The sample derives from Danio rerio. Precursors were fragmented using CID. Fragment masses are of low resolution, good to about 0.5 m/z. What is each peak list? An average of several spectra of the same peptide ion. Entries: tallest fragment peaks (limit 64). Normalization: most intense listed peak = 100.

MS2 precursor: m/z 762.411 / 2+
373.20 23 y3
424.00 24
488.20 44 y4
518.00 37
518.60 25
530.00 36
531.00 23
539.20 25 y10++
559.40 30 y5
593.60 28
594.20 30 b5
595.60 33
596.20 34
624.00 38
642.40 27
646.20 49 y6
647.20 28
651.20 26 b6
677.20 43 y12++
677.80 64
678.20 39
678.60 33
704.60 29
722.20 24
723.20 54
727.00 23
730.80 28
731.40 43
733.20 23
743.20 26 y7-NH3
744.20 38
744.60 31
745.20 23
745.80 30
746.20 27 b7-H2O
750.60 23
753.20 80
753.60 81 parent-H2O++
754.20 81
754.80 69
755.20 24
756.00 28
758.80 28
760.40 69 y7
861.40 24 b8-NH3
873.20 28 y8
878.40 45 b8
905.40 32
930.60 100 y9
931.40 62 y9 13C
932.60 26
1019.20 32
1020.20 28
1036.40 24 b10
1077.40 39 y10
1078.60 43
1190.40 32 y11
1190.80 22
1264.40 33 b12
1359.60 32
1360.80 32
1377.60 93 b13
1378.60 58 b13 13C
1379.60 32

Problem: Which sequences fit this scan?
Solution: VAYLM[Oxidation]GLNSADLIK [very strong]